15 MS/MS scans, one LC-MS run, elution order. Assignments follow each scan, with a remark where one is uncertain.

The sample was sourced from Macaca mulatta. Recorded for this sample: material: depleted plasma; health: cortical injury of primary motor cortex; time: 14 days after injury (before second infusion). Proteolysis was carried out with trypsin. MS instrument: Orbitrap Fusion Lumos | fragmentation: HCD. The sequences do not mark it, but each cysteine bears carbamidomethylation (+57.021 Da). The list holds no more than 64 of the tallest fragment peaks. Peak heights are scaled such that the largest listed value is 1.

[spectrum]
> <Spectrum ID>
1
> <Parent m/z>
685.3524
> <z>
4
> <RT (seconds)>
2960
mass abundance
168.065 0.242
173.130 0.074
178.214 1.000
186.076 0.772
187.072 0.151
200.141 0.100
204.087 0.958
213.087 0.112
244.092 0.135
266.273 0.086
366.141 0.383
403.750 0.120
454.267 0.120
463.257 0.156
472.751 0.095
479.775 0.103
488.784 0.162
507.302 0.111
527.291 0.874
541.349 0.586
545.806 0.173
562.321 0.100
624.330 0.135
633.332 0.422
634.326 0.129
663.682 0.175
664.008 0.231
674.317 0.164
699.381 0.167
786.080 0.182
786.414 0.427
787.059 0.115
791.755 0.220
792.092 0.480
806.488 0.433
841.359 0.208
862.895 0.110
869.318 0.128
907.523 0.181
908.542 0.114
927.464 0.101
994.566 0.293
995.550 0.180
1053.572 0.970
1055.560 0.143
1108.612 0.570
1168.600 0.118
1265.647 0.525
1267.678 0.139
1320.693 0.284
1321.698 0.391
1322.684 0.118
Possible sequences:
* RLAISPPATSNPDPAVSHVTNTK plus O-linked sugar of composition HexNAc1Hex1 (+365.132 Da), site not determined (prob. 0.90)
Peak identities: y10 at 1053.572, HexNAc oxonium at 204.087, y10++ at 527.291, HexNAc-H2O oxonium at 186.076, b5 at 541.349, b11 at 1108.612, y12 at 1265.647, Y0+++ isotope at 792.092, b8 at 806.488, y7 at 786.414, y12++ at 633.332, b13 isotope at 1321.698, HexHexNAc oxonium at 366.141, b10 at 994.566, b13 at 1320.693, HexNAc-2H2O oxonium at 168.065, Y0+++ at 791.755, b11-H2O++ at 545.806, y6 at 699.381, b10-H2O++ at 488.784, y4 at 463.257, y12-H2O++ at 624.330, b9++ at 454.267, b8++ at 403.750, y11 at 1168.600, PD internal at 213.087, y5 at 562.321

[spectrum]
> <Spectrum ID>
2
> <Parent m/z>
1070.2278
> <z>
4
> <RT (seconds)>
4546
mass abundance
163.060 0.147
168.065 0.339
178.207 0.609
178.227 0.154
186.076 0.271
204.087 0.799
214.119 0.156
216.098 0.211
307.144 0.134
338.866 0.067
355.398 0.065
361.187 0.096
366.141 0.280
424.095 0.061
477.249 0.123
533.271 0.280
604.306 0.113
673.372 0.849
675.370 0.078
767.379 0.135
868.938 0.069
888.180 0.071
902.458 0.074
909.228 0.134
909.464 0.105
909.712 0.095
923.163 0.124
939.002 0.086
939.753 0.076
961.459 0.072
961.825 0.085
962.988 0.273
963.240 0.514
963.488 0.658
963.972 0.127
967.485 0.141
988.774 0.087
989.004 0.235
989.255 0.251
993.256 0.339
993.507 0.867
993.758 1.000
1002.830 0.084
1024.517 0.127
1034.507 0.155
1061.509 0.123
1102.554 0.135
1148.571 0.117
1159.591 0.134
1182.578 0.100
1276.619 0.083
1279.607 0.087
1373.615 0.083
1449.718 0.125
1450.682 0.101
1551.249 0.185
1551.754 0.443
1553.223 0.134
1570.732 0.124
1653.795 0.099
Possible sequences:
* VNFLASNIHYPSKN(+1378.48)MTGSGIYAPSSSR as its M+1 isotope (prob. 0.90)
Modifications: an N-glycan of composition HexNAc2Hex6 on N14
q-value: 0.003
Order taken from the database: V1-N2, L4-Y10, P11-M15, S18-I20, P23-R27
Peak identities: HexNAc oxonium at 204.087, Y1++ isotope at 1551.754, HexNAc-2H2O oxonium at 168.065, HexHexNAc oxonium at 366.141, y5 at 533.271, HexNAc-H2O oxonium at 186.076, Y1++ at 1551.249, b2 at 214.119, Y1+++ at 1034.507, y7 at 767.379, b10 at 1159.591, y10 at 1024.517, Y0++ at 1449.718, y6 at 604.306, b16++ at 909.464, y12 at 1182.578, b3 at 361.187

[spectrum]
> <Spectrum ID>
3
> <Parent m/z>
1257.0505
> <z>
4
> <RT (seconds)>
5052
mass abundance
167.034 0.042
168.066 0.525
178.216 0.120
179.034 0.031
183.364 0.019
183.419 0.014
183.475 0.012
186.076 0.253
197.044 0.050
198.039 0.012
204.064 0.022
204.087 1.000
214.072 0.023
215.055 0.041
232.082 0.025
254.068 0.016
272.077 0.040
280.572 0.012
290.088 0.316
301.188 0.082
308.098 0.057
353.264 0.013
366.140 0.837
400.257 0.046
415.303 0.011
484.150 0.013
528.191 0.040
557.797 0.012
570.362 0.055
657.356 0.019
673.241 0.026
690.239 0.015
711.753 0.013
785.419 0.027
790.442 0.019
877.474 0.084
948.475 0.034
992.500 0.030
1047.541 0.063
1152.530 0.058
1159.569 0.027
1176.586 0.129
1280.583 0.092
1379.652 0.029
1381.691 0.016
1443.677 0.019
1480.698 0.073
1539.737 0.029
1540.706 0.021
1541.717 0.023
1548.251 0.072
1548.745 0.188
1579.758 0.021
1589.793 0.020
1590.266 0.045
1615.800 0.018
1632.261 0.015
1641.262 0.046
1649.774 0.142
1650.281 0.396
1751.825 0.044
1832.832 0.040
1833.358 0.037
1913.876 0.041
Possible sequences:
* LSVDKNQYVEPEN(+1929.67)VTVQCDSGYGIVGPK (prob. 0.90)
Modifications: an N-glycan of composition HexNAc4Hex5NeuGc1 on N13
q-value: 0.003
Order taken from the database: L1-N6, P11-N13, G21-Y22, G23-I24, G26-K28
Peak identities: HexNAc oxonium at 204.087, HexHexNAc oxonium at 366.140, HexNAc-2H2O oxonium at 168.066, Y1++ isotope at 1650.281, NeuGc-H2O oxonium at 290.088, HexNAc-H2O oxonium at 186.076, Y0++ isotope at 1548.745, Y1++ at 1649.774, b10 at 1176.586, y12 at 1280.583, y9 at 877.474, y3 at 301.188, y14 at 1480.698, Y0++ at 1548.251, b9 at 1047.541, y11 at 1152.530, NeuGc oxonium at 308.098, y6 at 570.362, y4 at 400.257, Hex2HexNAc oxonium at 528.191, b8 at 948.475, y10 at 992.500, y13 at 1379.652, b7 at 785.419, b10-NH3 at 1159.569, y15 at 1579.758, y8 at 790.442, b6 at 657.356, b14 at 1615.800

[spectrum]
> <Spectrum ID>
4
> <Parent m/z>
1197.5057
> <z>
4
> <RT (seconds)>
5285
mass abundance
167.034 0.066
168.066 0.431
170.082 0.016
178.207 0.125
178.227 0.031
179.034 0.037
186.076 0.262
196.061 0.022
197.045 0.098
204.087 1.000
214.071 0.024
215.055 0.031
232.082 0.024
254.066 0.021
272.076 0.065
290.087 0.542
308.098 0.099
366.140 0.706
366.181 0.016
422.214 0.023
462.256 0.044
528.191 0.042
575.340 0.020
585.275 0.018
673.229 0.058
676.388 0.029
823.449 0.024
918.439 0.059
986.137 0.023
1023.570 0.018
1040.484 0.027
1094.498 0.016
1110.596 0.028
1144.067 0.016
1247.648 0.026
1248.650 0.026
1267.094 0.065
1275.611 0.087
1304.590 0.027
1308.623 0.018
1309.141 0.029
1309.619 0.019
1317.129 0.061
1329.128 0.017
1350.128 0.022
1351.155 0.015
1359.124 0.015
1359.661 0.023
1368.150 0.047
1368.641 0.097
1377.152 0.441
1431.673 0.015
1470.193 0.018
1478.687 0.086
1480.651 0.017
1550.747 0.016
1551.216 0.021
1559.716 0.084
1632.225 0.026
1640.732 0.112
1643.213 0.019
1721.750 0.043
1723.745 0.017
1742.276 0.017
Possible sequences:
* HGVQYFNN(+2236.76)NTQHSSLFTLSEVK (prob. 0.90)
Modifications: an N-glycan of composition HexNAc4Hex5NeuGc2 on N8
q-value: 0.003
Order taken from the database: H1-Q4, F6-Q11, S14-L15, S19-K22
Peak identities: HexNAc oxonium at 204.087, HexHexNAc oxonium at 366.140, NeuGc-H2O oxonium at 290.087, Y1++ at 1377.152, HexNAc-2H2O oxonium at 168.066, HexNAc-H2O oxonium at 186.076, Y4++ at 1640.732, NeuGc oxonium at 308.098, Y0++ at 1275.611, Y2++ at 1478.687, Y3++ at 1559.716, Y1+++ at 918.439, y4 at 462.256, Y5++ at 1721.750, Hex2HexNAc oxonium at 528.191, y6 at 676.388, y10 at 1110.596, y11 isotope at 1248.650, y11 at 1247.648, y7 at 823.449, b4 at 422.214, Y2+++ at 986.137, y5 at 575.340, y9 at 1023.570, b5 at 585.275

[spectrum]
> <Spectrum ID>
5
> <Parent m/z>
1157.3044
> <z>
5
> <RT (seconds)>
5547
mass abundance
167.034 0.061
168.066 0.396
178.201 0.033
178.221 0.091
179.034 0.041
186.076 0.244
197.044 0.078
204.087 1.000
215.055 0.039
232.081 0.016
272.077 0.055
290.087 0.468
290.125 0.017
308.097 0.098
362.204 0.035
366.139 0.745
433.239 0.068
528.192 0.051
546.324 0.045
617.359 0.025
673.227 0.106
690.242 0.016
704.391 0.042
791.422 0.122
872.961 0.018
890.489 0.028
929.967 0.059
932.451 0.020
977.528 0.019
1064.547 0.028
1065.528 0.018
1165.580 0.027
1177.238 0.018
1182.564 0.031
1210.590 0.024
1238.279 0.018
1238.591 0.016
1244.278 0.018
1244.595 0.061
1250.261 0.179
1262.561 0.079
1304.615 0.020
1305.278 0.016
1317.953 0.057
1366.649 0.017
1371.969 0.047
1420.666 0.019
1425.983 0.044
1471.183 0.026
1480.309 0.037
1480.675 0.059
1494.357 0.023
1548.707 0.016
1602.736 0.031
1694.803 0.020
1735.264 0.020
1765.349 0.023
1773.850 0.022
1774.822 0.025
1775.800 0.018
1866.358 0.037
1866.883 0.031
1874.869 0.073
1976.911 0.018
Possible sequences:
* VIATGHSHESQDLRVIDFN(+2236.76)CTTSSVSSALANTK (prob. 0.90)
Modifications: an N-glycan of composition HexNAc4Hex5NeuGc2 on N19
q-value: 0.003
Order taken from the database: V1-E9, S10-D12, L13-D17, F18-T22, N31-K33
Peak identities: HexNAc oxonium at 204.087, HexHexNAc oxonium at 366.139, NeuGc-H2O oxonium at 290.087, HexNAc-2H2O oxonium at 168.066, HexNAc-H2O oxonium at 186.076, Y1+++ at 1250.261, y8 at 791.422, NeuGc oxonium at 308.097, b12 at 1262.561, y4 at 433.239, b17++ at 929.967, Y2+++ at 1317.953, Hex2HexNAc oxonium at 528.192, Y3+++ at 1371.969, y5 at 546.324, Y4+++ at 1425.983, y7 at 704.391, y3 at 362.204, b21-NH3++ at 1182.564, y11 at 1064.547, y9 at 890.489, y6 at 617.359, b9 at 932.451, y10 at 977.528

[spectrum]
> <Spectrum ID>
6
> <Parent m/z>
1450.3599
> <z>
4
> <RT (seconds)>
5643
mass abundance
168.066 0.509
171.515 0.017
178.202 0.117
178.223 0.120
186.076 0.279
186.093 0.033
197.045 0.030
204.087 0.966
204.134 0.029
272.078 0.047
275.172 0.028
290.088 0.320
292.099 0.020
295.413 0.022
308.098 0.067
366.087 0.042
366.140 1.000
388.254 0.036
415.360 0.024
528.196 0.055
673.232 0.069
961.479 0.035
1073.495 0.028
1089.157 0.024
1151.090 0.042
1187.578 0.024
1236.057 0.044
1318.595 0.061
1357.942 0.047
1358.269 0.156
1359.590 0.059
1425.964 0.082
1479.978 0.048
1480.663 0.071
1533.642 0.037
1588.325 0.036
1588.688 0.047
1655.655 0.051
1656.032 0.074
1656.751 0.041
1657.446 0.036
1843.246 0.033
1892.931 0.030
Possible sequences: unassigned

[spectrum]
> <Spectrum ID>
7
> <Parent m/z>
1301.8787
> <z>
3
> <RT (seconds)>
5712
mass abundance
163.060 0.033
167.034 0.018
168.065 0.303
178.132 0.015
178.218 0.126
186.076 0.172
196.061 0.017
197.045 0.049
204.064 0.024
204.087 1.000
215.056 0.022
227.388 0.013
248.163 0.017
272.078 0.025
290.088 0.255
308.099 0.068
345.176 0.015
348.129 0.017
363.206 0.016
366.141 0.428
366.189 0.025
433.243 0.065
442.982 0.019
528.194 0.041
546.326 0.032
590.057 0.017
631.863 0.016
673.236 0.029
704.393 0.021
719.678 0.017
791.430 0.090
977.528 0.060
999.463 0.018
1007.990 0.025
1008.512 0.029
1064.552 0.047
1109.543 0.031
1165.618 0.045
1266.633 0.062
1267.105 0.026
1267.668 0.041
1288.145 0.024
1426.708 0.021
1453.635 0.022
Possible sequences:
* VIDFN(+1888.65)CTTSSVSSALANTK (prob. 0.90)
Modifications: an N-glycan of composition HexNAc3Hex6NeuGc1 on N5
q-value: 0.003
Order taken from the database: V1-N5, S10-V11, S13-A14, A16-N17, T18-K19
Peak identities: HexNAc oxonium at 204.087, HexHexNAc oxonium at 366.141, HexNAc-2H2O oxonium at 168.065, NeuGc-H2O oxonium at 290.088, HexNAc-H2O oxonium at 186.076, y8 at 791.430, NeuGc oxonium at 308.099, y4 at 433.243, y13 at 1266.633, y10 at 977.528, y11 at 1064.552, y12 at 1165.618, Hex2HexNAc oxonium at 528.194, y5 at 546.326, Y1++ at 1109.543, Y0++ at 1007.990, y14 at 1426.708, y7 at 704.393, y2 at 248.163, y3-NH3 at 345.176

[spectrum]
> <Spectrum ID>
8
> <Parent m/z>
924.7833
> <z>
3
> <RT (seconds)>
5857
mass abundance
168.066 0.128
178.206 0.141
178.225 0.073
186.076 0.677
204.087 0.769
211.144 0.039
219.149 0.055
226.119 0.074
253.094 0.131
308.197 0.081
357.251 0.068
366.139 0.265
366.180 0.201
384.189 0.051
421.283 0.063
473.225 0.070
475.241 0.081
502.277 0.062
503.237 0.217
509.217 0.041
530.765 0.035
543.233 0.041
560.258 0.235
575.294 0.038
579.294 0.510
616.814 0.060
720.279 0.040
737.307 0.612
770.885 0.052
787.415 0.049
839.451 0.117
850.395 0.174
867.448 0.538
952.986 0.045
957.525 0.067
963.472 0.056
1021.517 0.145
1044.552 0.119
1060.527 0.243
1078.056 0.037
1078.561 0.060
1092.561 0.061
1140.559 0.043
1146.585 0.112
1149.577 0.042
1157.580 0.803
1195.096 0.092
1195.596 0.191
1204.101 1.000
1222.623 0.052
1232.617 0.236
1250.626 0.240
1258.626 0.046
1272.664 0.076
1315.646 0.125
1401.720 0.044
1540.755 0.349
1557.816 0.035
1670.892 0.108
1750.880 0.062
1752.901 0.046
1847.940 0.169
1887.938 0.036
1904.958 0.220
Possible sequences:
* DHLHGPPLPQGTPPLLPMSCSR plus O-linked sugar of composition HexNAc1Hex1 (+365.132 Da), site not determined (prob. 0.90)
Peak identities: Y0++ at 1204.101, y10 at 1157.580, HexNAc oxonium at 204.087, HexNAc-H2O oxonium at 186.076, y6 at 737.307, b8 at 867.448, y10++ at 579.294, y14 at 1540.755, HexHexNAc oxonium at 366.139, y9 at 1060.527, b12 at 1250.626, b12-H2O at 1232.617, b5 at 560.258, y18 at 1904.958, b4 at 503.237, b3 at 366.180, y7 at 850.395, y17 at 1847.940, y19++ at 1021.517, b2 at 253.094, HexNAc-2H2O oxonium at 168.066, y12 at 1315.646, a8 at 839.451, y21++ at 1146.585, b16 at 1670.892, a4 at 475.241, PPL internal at 308.197, PQ internal at 226.119, PPLL internal at 421.283, y16 at 1750.880, b10 at 1092.561, y20++ isotope at 1078.561, b12-H2O++ at 616.814, y8 at 963.472, y14++ at 770.885, a12 at 1222.623, PQGT internal at 384.189, y11 at 1258.626, y18++ at 952.986, y10-NH3 at 1140.559, b11 at 1149.577, y4 at 509.217, y6-NH3 at 720.279, PL internal at 211.144, b11++ at 575.294, y20++ at 1078.056, y18-NH3 at 1887.938, b15 at 1557.816, y9++ at 530.765

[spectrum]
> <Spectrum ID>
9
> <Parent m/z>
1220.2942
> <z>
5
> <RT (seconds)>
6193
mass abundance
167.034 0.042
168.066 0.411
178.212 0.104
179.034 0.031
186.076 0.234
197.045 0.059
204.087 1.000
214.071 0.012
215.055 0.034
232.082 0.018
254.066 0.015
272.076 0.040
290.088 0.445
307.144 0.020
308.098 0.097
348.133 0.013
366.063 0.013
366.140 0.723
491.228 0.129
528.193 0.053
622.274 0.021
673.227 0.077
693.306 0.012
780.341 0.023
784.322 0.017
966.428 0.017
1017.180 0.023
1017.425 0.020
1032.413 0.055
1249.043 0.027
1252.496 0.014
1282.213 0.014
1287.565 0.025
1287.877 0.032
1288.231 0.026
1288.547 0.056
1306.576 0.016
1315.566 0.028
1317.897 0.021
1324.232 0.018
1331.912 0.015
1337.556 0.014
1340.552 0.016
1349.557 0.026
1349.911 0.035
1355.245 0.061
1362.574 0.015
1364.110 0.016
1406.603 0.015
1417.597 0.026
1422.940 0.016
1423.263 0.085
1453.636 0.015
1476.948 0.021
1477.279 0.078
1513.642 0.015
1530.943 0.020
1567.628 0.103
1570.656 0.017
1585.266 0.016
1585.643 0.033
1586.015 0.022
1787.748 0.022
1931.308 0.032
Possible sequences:
* DKATFGCHDGYSLDGPEEIECTKLGN(+2236.76)WSAMPSCK (prob. 0.90)
Modifications: an N-glycan of composition HexNAc4Hex5NeuGc2 on N26
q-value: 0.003
Order taken from the database: D1-C7, H8-D9, G10-Y11, S12-D14, G15-L24, G25-N26, W27-S28, P31-S32, C33-K34
Peak identities: HexNAc oxonium at 204.087, HexHexNAc oxonium at 366.140, NeuGc-H2O oxonium at 290.088, HexNAc-2H2O oxonium at 168.066, HexNAc-H2O oxonium at 186.076, y4 at 491.228, b14 at 1567.628, NeuGc oxonium at 308.098, Y3+++ isotope at 1477.279, Y1+++ at 1355.245, b9 at 1032.413, Hex2HexNAc oxonium at 528.193, Y0+++ at 1287.565, b7 at 780.341, y5 at 622.274, Y3+++ at 1476.948, y2 at 307.144, y8 at 966.428, b14++ at 784.322, Y2+++ at 1422.940, y25-NH3++ at 1406.603, b24++ at 1362.574, b11 at 1252.496, y6 at 693.306

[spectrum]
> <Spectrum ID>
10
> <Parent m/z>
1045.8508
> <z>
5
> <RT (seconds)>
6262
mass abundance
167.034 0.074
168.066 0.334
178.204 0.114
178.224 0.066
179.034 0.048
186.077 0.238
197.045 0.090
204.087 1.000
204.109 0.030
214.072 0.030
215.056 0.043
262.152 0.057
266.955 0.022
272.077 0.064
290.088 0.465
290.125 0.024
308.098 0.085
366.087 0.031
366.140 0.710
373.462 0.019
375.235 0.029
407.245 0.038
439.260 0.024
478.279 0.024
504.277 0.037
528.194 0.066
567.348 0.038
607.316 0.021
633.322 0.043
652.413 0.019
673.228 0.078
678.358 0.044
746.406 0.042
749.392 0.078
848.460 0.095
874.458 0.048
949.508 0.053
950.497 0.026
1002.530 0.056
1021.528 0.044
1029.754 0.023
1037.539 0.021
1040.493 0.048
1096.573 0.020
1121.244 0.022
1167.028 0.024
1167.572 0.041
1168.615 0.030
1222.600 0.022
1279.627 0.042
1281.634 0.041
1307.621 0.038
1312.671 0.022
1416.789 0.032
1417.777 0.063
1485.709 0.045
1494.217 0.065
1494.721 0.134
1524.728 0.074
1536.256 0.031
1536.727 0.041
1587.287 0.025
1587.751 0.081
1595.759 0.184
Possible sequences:
* VVHAAEAAVTAFNAQNN(+2236.76)GSNFQLEEISR as its M+1 isotope (prob. 0.90)
Modifications: an N-glycan of composition HexNAc4Hex5NeuGc2 on N17
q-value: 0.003
Order taken from the database: V1-A4, A11-N13, A14-N17, S19-N20, S27-R28
Peak identities: HexNAc oxonium at 204.087, HexHexNAc oxonium at 366.140, NeuGc-H2O oxonium at 290.088, HexNAc-2H2O oxonium at 168.066, HexNAc-H2O oxonium at 186.077, Y1++ at 1595.759, Y0++ isotope at 1494.721, b9 at 848.460, NeuGc oxonium at 308.098, b8 at 749.392, Hex2HexNAc oxonium at 528.194, Y0++ at 1494.217, y2 at 262.152, b11-H2O at 1002.530, b10 at 949.508, y7 at 874.458, y8 at 1021.528, b7 at 678.358, y5 at 633.322, y6 at 746.406, y11 at 1279.627, b13 at 1281.634, b4 at 407.245, y4 at 504.277, y3 at 375.235, b5 at 478.279, y10 at 1222.600, b6 at 607.316

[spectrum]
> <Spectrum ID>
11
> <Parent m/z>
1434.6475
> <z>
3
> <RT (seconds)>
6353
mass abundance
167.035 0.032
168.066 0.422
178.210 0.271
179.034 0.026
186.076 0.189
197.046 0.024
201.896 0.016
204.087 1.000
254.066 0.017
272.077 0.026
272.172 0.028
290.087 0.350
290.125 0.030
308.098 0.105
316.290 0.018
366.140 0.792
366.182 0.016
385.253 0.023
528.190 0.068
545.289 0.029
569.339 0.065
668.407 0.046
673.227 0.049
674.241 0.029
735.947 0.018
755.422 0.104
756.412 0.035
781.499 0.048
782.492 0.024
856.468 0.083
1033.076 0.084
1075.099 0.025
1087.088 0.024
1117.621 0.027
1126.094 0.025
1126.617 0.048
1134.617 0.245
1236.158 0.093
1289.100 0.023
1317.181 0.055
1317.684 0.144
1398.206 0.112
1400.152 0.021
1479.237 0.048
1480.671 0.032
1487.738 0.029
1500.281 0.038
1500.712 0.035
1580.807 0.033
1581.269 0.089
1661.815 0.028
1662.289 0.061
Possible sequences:
* LNNKVVINSN(+2236.76)ITPICLPR (prob. 0.90)
Modifications: an N-glycan of composition HexNAc4Hex5NeuGc2 on N10
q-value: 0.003
Order taken from the database: L1-V5, N8-I11, P13-I14, P17-R18
Peak identities: HexNAc oxonium at 204.087, HexHexNAc oxonium at 366.140, HexNAc-2H2O oxonium at 168.066, NeuGc-H2O oxonium at 290.087, Y1++ at 1134.617, HexNAc-H2O oxonium at 186.076, Y3++ isotope at 1317.684, Y4++ at 1398.206, NeuGc oxonium at 308.098, y6 at 755.422, Y2++ at 1236.158, Y0++ at 1033.076, y7 at 856.468, Hex2HexNAc oxonium at 528.190, b5 at 569.339, Y3++ at 1317.181, b7 at 781.499, Y5++ at 1479.237, b6 at 668.407, y4 at 545.289, y2 at 272.172, y3 at 385.253

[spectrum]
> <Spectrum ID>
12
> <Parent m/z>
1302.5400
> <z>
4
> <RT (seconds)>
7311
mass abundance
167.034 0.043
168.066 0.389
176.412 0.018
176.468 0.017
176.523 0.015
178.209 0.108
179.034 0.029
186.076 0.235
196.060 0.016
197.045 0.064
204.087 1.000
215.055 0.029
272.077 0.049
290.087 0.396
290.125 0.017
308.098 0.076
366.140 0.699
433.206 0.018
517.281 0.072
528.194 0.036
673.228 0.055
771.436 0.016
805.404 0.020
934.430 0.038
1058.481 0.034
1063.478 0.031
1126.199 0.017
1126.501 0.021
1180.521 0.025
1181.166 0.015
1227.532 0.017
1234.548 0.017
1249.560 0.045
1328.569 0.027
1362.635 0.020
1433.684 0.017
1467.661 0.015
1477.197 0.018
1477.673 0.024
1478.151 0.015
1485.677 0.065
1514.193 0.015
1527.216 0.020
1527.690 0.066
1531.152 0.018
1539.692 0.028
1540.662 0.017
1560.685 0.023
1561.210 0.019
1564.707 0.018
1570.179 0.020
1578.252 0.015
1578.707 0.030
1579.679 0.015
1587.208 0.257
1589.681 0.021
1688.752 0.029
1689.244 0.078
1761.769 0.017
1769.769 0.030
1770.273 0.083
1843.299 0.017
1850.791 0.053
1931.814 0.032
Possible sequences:
* LKEFPGVCN(+2236.76)ETMMALWEECKPCLK (prob. 0.90)
Modifications: an N-glycan of composition HexNAc4Hex5NeuGc2 on N9
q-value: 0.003
Order taken from the database: L1-V7, C8-M12, C19-K20, P21-K24
Peak identities: HexNAc oxonium at 204.087, HexHexNAc oxonium at 366.140, NeuGc-H2O oxonium at 290.087, HexNAc-2H2O oxonium at 168.066, Y1++ at 1587.208, HexNAc-H2O oxonium at 186.076, Y3++ isotope at 1770.273, Y2++ isotope at 1689.244, NeuGc oxonium at 308.098, y4 at 517.281, Y0++ at 1485.677, Y4++ at 1850.791, y9 at 1249.560, y7 at 934.430, Hex2HexNAc oxonium at 528.194, Y1+++ at 1058.481, Y5++ at 1931.814, y8 at 1063.478, Y3++ at 1769.769, Y2++ at 1688.752, y6 at 805.404, y10 at 1362.635, y12 at 1564.707, Y2+++ at 1126.199, y11 at 1433.684, b20++ at 1227.532, b7 at 771.436

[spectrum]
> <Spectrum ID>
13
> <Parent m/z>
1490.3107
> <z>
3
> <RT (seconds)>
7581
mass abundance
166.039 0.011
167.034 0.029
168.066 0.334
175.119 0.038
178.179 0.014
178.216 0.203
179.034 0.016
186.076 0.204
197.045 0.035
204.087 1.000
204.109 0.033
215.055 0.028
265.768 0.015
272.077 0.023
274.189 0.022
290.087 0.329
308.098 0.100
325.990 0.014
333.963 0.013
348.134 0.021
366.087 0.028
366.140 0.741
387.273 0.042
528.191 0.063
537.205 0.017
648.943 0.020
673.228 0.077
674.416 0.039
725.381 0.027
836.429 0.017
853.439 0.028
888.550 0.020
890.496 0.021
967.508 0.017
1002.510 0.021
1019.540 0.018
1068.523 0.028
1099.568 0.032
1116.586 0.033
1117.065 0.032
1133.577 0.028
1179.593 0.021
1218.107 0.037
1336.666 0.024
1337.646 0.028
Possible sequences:
* LDAPTNLQFVN(+2236.76)ETDSTVLVR (prob. 0.90)
Modifications: an N-glycan of composition HexNAc4Hex5NeuGc2 on N11
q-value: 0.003
Order taken from the database: L1-D2, A3-L7, F9-V10, T13-D14, S15-V17
Peak identities: HexNAc oxonium at 204.087, HexHexNAc oxonium at 366.140, HexNAc-2H2O oxonium at 168.066, NeuGc-H2O oxonium at 290.087, HexNAc-H2O oxonium at 186.076, NeuGc oxonium at 308.098, Hex2HexNAc oxonium at 528.191, y3 at 387.273, y6 at 674.416, y1 at 175.119, Y1++ at 1218.107, Y0++ at 1116.586, b10 at 1099.568, y10 at 1133.577, b8 at 853.439, b7 at 725.381, y2 at 274.189, y8 at 890.496, y18++ at 1002.510, y9 at 1019.540, b8-NH3 at 836.429

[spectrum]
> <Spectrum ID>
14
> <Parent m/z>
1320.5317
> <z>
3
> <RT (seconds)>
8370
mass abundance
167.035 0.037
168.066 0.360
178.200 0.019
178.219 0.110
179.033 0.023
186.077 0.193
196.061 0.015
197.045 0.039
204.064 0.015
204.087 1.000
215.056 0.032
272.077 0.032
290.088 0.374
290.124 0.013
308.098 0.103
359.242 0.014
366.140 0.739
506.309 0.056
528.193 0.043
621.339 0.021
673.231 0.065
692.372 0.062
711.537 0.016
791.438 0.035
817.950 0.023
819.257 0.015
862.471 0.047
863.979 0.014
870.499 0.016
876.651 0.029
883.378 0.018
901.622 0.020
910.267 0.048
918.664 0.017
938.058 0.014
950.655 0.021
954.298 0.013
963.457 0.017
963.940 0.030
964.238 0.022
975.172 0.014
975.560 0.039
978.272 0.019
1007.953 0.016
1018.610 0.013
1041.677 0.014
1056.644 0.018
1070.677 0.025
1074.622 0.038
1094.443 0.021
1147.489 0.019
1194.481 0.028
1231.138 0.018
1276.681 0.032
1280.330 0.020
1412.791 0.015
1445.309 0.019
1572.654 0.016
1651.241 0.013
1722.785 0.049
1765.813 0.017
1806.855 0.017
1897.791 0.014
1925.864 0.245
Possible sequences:
* GCN(+2236.76)DSDVLAVADFALR (prob. 0.90)
Modifications: an N-glycan of composition HexNAc4Hex5NeuGc2 on N3
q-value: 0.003
Order taken from the database: G1-D4, S5-D6, A14-R16
Peak identities: HexNAc oxonium at 204.087, HexHexNAc oxonium at 366.140, NeuGc-H2O oxonium at 290.088, HexNAc-2H2O oxonium at 168.066, Y1 at 1925.864, HexNAc-H2O oxonium at 186.077, NeuGc oxonium at 308.098, y6 at 692.372, y4 at 506.309, Y0 at 1722.785, y8 at 862.471, Hex2HexNAc oxonium at 528.193, y9 at 975.560, y10 at 1074.622, y7 at 791.438, y12 at 1276.681, y5 at 621.339, Y1++ at 963.457, y3 at 359.242

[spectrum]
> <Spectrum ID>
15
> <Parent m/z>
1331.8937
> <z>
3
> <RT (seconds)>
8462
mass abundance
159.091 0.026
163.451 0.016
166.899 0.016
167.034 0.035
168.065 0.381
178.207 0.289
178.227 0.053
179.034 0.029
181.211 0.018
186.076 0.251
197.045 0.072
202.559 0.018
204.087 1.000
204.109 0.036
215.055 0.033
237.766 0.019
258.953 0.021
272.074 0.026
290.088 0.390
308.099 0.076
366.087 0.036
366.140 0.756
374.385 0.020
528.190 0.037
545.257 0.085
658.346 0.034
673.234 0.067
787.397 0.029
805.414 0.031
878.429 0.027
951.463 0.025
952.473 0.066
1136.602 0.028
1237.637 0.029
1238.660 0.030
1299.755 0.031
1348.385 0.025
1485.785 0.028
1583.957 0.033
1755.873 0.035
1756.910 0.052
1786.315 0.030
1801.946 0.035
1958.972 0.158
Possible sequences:
* YLGN(+2236.76)ATAIFFLPDEGK as its M+1 isotope (prob. 0.90)
Modifications: an N-glycan of composition HexNAc4Hex5NeuGc2 on N4
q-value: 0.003
Order taken from the database: Y1-A5, A7-I8, P12-K16
Peak identities: HexNAc oxonium at 204.087, HexHexNAc oxonium at 366.140, NeuGc-H2O oxonium at 290.088, HexNAc-2H2O oxonium at 168.065, HexNAc-H2O oxonium at 186.076, Y1 at 1958.972, y5 at 545.257, NeuGc oxonium at 308.099, y8 at 952.473, Hex2HexNAc oxonium at 528.190, Y0 at 1755.873, y6 at 658.346, y7 at 805.414, b8-NH3 at 787.397, y11 at 1237.637, y10 at 1136.602